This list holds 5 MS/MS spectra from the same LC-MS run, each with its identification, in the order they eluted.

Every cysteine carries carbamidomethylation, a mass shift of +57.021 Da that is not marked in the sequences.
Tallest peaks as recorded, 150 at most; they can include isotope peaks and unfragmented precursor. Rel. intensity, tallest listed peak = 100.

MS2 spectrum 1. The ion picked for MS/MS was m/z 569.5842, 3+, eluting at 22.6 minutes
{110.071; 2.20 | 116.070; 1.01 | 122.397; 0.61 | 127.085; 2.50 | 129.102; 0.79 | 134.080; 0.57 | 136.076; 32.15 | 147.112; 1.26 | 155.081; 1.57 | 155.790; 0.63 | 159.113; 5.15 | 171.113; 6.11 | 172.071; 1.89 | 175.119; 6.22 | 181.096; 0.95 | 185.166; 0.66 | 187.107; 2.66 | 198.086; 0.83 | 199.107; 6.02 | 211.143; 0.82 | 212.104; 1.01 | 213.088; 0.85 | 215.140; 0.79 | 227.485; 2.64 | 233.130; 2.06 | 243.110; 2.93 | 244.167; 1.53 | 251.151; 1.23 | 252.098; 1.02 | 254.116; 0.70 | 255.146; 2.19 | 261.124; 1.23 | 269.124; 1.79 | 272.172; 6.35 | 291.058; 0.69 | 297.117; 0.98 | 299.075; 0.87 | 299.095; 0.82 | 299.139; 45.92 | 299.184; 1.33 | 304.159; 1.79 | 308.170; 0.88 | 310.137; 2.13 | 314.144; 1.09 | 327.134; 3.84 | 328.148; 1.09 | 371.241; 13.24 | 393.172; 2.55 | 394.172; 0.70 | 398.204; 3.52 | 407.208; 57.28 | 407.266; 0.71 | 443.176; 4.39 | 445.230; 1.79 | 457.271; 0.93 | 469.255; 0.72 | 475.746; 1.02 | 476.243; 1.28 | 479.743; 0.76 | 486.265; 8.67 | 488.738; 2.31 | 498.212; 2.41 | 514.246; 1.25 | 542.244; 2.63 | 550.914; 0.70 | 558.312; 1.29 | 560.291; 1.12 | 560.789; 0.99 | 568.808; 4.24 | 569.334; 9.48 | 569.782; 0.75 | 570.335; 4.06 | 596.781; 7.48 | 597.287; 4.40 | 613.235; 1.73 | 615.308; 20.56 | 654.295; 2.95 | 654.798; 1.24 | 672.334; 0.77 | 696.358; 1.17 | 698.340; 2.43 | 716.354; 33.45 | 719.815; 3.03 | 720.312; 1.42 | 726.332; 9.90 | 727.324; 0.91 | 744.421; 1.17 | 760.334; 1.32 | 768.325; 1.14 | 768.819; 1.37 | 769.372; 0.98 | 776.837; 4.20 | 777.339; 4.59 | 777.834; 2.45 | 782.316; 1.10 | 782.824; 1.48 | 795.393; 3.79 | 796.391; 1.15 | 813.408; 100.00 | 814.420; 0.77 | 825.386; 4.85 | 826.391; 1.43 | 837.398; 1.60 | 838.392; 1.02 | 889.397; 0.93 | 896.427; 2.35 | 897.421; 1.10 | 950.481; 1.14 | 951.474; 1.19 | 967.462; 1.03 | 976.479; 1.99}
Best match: GPNMDFREPTEEER - 90%
Explained intensity: 9%
Bonds covered: 7 of 13
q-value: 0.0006
Observed mass: 1705.731 Da
Order not shown by the fragments: G1-P2, F6-R7, E8-E12
Fragment annotation:
127.085	a2
155.081	b2
175.119	y1
252.098	b3-NH3
269.124	b3
304.159	y2
514.246	y8-H2O++
596.781	y9++
597.287	y9++ isotope
654.295	y10++
654.798	y10++ isotope
719.815	y11++
720.312	y11++ isotope
768.325	y12-NH3++
776.837	y12++
777.339	y12++ isotope
777.834	y12++ 2nd isotope
889.397	y7
Further peaks fit a co-eluting peptide: YYPTEDVPR (2+), giving y2 272.172, b2 327.134, y3 371.241, y4 486.265, y5 615.308, y6 716.354, y7 813.408

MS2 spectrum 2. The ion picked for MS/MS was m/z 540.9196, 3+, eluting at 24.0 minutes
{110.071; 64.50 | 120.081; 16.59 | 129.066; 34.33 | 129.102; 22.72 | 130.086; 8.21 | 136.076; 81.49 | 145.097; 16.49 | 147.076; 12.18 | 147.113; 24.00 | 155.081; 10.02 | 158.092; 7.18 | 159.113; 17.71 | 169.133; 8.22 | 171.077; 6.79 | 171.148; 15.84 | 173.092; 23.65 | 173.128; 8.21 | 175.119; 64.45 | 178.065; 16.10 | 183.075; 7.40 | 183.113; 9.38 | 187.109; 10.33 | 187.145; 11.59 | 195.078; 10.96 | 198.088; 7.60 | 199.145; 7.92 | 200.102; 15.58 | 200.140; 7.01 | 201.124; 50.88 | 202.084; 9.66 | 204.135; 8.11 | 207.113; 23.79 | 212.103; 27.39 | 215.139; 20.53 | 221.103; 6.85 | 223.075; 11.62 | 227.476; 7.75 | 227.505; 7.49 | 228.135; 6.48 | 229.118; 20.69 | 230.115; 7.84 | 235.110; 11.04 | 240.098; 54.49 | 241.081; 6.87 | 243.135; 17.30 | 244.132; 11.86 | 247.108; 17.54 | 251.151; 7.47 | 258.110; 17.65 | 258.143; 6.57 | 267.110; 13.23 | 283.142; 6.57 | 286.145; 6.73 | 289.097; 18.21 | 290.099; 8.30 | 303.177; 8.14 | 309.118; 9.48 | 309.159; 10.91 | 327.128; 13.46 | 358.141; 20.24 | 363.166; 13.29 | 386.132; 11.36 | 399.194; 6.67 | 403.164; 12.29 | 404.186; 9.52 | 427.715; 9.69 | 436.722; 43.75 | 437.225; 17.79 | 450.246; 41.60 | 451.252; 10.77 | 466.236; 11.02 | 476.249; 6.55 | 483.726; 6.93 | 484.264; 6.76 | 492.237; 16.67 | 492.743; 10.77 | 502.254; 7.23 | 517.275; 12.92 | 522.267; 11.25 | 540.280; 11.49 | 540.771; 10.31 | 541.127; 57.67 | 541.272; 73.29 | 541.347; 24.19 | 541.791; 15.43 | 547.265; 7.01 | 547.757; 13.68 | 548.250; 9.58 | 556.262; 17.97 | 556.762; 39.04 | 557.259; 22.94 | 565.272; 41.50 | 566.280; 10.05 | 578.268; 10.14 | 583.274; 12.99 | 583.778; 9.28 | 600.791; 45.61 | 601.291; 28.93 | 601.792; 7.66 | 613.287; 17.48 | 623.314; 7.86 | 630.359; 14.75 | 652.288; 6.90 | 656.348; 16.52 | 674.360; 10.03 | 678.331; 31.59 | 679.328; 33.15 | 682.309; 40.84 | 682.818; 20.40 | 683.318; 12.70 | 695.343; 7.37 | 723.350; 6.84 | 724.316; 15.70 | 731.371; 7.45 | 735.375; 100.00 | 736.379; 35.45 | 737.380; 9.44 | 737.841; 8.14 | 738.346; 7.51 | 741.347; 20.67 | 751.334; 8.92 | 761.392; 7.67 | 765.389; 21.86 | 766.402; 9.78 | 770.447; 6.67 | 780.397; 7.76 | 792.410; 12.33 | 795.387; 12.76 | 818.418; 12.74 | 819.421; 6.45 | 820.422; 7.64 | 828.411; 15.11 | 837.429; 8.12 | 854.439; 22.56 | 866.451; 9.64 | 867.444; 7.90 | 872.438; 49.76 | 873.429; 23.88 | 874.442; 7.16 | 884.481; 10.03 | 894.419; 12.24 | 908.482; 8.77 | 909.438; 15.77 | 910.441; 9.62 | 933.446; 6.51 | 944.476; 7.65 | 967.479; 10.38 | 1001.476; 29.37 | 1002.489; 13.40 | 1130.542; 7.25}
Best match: EQYAQEHGLDFQR - 99%
Explained intensity: 42%
Bonds covered: 9 of 12
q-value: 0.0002
Observed mass: 1619.737 Da
Order not shown by the fragments: E1-Q2, A4-Q5, G8-L9
Fragment annotation:
110.071	imm. H
120.081	imm. F
136.076	imm. Y
158.092	y1-NH3
175.119	y1
200.102	int(AQ)
201.124	int(LD-CO)
229.118	int(LD)
230.115	a2
240.098	b2-H2O
241.081	b2-NH3
258.110	b2
267.110	int(EH)
283.142	y4++
303.177	y2
363.166	int(QYA)
403.164	b3-H2O
427.715	y7-H2O++
436.722	y7++
437.225	y7++ isotope
450.246	y3
451.252	y3 isotope
492.237	y8-H2O++
492.743	y8-H2O++ isotope
547.265	y4-H2O
548.250	y4-NH3
556.262	y9-H2O++
556.762	y9-NH3++
557.259	y9-NH3++ isotope
565.272	y4
566.280	y4 isotope
600.791	y10++
601.291	y10++ isotope
601.792	y10++ 2nd isotope
735.375	y6
736.379	y6 isotope
737.380	y6 2nd isotope
737.841	y12-NH3++
738.346	y12-NH3++ isotope
872.438	y7
1001.476	y8

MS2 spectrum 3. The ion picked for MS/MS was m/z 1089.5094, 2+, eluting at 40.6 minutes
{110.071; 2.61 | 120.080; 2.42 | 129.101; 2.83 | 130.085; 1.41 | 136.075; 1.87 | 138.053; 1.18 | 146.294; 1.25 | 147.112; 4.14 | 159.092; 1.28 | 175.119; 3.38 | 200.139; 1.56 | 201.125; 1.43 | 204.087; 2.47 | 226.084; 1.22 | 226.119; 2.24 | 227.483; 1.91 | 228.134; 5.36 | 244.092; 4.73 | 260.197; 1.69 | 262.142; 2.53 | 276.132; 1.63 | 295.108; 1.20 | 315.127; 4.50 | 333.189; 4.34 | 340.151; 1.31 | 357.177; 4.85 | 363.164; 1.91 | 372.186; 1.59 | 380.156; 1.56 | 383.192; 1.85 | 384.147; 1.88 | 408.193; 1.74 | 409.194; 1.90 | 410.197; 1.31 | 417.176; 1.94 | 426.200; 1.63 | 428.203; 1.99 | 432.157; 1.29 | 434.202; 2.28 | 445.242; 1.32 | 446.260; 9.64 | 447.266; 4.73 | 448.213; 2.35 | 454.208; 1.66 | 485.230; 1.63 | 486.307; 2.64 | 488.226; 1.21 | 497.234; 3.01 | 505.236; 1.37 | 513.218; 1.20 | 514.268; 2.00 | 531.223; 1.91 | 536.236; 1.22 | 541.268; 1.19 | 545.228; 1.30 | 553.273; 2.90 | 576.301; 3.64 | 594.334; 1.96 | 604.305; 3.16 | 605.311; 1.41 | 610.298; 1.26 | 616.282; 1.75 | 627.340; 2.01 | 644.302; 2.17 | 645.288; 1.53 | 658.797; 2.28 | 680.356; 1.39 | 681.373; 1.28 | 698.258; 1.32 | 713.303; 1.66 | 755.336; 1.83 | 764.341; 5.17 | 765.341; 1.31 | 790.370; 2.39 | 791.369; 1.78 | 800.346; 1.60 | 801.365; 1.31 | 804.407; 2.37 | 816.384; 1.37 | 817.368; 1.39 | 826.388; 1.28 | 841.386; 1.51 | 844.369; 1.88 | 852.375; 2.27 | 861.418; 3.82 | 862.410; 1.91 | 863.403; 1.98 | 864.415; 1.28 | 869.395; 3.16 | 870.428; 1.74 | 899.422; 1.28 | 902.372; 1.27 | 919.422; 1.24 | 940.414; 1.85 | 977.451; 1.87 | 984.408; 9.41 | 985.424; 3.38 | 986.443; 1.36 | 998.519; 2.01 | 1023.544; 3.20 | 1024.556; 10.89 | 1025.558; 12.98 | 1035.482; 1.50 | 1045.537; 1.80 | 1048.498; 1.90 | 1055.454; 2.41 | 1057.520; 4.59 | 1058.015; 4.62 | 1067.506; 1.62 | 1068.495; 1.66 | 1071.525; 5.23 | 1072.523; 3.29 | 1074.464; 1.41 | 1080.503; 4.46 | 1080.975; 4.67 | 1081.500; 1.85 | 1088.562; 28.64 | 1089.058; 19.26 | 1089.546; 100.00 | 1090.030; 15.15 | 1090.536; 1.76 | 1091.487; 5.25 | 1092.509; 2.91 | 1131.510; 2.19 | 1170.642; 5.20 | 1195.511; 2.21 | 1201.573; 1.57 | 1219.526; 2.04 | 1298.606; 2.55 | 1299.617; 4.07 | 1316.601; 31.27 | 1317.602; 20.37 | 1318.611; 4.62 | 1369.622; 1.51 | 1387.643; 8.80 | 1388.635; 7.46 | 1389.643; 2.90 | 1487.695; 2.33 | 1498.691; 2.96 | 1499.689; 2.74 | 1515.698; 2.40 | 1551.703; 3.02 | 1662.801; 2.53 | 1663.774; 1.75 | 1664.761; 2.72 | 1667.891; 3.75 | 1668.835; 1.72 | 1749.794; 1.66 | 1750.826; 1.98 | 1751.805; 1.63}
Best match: KNEAAINEIM[+15.9949]EDLDTNVDK - 90%
Explained intensity: 9%
Bonds covered: 13 of 18
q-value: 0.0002
Observed mass: 2177.004 Da
Order not shown by the fragments: K1-E3, N7-E8, N16-V17
Fragment annotation:
129.101	y1-H2O
130.085	y1-NH3
147.112	y1
226.119	b2-NH3
262.142	y2
372.186	b3
426.200	b4-NH3
497.234	b5-NH3
514.268	b5
576.301	y5
627.340	b6
804.407	y7
852.375	b15++
870.428	b8
919.422	y8
1048.498	y9
1080.503	precursor-H2O++
1131.510	y10-CH4SO
1195.511	y10
1487.695	b13
1551.703	y13
1664.761	y14
Further peaks fit a co-eluting peptide: LNEASFQAPQGGNVCGVDWK (2+), giving b2 228.134, y2 333.189, b3 357.177, y5 604.305, y6 764.341, b7 790.370, y7 863.403, y8 977.451, y10 1091.487, y12 1316.601, y13 1387.643, y14 1515.698, y16 1749.794

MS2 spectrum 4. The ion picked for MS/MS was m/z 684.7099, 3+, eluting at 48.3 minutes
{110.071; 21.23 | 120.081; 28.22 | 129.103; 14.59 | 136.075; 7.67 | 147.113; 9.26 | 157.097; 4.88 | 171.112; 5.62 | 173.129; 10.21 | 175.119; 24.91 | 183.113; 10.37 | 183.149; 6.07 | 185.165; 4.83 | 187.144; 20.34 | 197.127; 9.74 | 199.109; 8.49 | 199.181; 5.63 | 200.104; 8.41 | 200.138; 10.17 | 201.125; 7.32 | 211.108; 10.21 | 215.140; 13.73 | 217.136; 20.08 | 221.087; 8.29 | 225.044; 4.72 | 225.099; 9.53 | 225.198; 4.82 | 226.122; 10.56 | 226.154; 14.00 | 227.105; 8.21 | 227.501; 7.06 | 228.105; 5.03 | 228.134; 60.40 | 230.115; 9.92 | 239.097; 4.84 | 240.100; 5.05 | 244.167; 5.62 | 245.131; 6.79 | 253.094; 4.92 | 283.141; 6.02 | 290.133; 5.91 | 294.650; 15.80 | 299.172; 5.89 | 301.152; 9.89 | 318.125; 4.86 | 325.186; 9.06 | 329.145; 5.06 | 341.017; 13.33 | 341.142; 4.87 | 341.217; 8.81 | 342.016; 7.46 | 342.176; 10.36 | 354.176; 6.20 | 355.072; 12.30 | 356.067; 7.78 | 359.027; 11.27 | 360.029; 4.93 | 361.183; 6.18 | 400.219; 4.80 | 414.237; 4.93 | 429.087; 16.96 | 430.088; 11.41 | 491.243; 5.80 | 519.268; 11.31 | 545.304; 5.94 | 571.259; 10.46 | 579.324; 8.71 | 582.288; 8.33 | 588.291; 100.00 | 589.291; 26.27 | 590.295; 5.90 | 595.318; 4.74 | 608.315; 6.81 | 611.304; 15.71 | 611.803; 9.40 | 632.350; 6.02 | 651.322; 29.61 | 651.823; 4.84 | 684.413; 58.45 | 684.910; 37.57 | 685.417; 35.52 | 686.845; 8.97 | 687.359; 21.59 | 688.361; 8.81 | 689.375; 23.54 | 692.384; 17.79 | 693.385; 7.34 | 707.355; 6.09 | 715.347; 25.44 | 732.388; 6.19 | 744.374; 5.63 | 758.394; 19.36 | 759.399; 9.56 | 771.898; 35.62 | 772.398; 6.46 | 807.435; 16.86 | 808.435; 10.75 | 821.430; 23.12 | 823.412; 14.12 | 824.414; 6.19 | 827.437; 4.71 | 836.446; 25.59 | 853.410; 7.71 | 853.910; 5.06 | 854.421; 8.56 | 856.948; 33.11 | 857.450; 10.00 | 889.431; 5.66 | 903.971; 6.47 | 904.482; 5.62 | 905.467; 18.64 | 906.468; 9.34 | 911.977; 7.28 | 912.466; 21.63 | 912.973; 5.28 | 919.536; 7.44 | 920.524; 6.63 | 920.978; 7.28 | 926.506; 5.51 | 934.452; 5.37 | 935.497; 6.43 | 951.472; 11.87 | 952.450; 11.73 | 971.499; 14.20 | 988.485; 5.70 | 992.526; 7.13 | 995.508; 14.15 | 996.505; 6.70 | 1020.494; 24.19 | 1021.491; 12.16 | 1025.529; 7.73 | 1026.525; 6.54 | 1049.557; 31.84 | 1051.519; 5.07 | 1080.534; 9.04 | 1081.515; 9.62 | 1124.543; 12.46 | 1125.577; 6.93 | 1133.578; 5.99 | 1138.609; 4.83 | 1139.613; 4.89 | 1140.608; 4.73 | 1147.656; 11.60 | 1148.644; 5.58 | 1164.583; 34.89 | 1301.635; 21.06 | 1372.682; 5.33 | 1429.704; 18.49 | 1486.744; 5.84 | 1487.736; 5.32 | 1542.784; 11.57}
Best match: LNLPKPQQIDFAVPANMR - 99%
Explained intensity: 28%
Bonds covered: 11 of 17
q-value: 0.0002
Observed mass: 2051.108 Da
Order not shown by the fragments: L1-N2, P4-K5, P6-Q8, A15-M17
Fragment annotation:
120.081	imm. F
175.119	y1
200.138	a2
211.108	b2-NH3
228.134	b2
283.141	int(PAN)
294.650	y5++
325.186	int(NLP)
341.217	b3
354.176	int(PQQ)
491.243	y4
571.259	y5-NH3
579.324	int(PKPQQ)
582.288	int(PQQID)
588.291	y5
589.291	y5 isotope
590.295	y5 2nd isotope
686.845	y12-NH3++
687.359	y6
688.361	y6 isotope
758.394	y7
759.399	y7 isotope
905.467	y8
906.468	y8 isotope
919.536	b8
1020.494	y9
1021.491	y9 isotope
1133.578	y10
1147.656	b10
1372.682	y12-NH3
1486.744	y13
1487.736	y13 isotope
Further peaks fit a co-eluting peptide: ITQAVLGAHDGGVFGLCALR (3+), giving b2 215.140, b4 414.237, y4 519.268, y5 632.350, y6 689.375, y7 836.446, y10 1049.557, y11 1164.583, y12 1301.635, y14 1429.704, y15 1542.784

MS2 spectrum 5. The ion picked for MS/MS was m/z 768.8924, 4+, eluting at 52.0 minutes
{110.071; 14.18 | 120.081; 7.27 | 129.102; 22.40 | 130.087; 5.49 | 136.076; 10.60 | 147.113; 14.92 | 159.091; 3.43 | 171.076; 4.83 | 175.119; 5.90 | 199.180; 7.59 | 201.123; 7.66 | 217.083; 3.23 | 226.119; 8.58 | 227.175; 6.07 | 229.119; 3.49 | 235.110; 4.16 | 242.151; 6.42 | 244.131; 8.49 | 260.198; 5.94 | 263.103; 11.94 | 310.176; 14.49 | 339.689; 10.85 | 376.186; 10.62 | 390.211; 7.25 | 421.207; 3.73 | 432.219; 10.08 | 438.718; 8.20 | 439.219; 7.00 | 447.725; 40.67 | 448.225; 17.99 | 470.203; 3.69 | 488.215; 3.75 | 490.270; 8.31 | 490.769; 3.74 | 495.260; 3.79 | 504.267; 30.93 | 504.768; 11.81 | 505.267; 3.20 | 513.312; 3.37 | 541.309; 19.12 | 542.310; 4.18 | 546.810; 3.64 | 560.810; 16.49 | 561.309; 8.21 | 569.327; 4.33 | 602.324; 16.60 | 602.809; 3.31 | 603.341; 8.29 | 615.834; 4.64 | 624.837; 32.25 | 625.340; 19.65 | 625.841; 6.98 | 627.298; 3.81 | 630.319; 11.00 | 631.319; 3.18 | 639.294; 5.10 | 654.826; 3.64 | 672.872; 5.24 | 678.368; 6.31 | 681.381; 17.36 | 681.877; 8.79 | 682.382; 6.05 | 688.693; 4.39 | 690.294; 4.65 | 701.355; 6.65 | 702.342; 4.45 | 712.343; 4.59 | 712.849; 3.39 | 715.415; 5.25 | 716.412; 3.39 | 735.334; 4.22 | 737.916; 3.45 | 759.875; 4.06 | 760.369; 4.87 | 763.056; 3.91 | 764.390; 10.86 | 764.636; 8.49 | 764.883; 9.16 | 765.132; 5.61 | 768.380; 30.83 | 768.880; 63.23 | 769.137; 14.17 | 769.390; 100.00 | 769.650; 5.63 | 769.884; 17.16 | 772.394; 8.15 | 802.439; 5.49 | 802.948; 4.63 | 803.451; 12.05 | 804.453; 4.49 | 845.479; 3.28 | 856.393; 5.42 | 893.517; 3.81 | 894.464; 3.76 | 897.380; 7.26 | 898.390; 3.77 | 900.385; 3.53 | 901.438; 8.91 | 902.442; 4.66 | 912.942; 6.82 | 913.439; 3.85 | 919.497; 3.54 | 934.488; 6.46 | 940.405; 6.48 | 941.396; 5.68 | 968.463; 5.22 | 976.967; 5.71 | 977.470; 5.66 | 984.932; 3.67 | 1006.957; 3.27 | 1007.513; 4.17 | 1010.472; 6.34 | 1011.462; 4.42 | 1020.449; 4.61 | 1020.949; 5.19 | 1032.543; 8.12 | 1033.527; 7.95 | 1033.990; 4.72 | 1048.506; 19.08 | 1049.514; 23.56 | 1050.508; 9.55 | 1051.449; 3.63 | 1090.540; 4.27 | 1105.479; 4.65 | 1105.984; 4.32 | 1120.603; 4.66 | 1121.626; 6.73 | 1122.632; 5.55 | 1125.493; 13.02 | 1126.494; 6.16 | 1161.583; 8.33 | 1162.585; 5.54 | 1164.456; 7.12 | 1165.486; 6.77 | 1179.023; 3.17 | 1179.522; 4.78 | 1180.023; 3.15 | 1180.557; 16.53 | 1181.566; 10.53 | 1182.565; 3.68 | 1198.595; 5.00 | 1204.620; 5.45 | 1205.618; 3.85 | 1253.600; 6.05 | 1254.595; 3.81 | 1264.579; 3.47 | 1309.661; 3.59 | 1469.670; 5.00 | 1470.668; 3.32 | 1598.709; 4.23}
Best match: RLEAAHTDLLQLLESEKDLEEAEEYK - 99%
Explained intensity: 45%
Bonds covered: 17 of 25
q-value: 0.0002
Observed mass: 3071.540 Da
Order not shown by the fragments: R1-A5, S15-E16, A22-E24
Fragment annotation:
110.071	imm. H
129.102	y1-H2O
130.087	y1-NH3
136.076	imm. Y
147.113	y1
199.180	int(LL-CO)
201.123	int(DL-CO)
217.083	int(TD)
227.175	int(LL)
229.119	int(DL)
242.151	int(LQ)
244.131	int(KD)
310.176	y2
339.689	b6++
390.211	b7++
421.207	y3-H2O
438.718	b8-H2O++
439.219	b8-H2O++ isotope
447.725	b8++
448.225	b8++ isotope
495.260	b9-H2O++
504.267	b9++
504.768	b9++ isotope
505.267	b9++ 2nd isotope
513.312	a5
541.309	b5
542.310	b5 isotope
560.810	b10++
561.309	b10++ isotope
615.834	b11-H2O++
624.837	b11++
625.340	b11++ isotope
625.841	b11++ 2nd isotope
627.298	y10++
639.294	y5
672.872	b12-NH3++
678.368	b6
681.381	b12++
681.877	b12++ isotope
682.382	b12++ 2nd isotope
735.334	y12++
737.916	b13++
764.390	precursor-H2O++++
764.636	precursor-NH3++++
764.883	precursor-NH3++++ isotope
765.132	precursor-NH3++++ 2nd isotope
802.439	b14++
856.393	y14++
897.380	y7
898.390	y7 isotope
912.942	y15++
913.439	y15++ isotope
968.463	y16-NH3++
976.967	y16++
977.470	y16++ isotope
1007.513	b9
1010.472	y8
1120.603	b10
1125.493	y9
1126.494	y9 isotope
1253.600	y10
1254.595	y10 isotope
1469.670	y12
1470.668	y12 isotope
1598.709	y13

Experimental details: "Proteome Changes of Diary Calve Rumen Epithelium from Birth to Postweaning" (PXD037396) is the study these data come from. The sample was prepared from Bos taurus. Rumen epithelium ground in liquid nitrogen, lysed in urea buffer, reduced, alkylated, acetone precipitated, trypsin digested and C18 desalted. Label-free nanoLC-MS/MS on a C18 column with a Q Exactive HF, data-dependent top-40 HCD. Conditions of this sample: strain: Holstein; material: rumen epithelium. The enzyme used for digestion was trypsin. Spectra were recorded on Q Exactive HF using HCD fragmentation.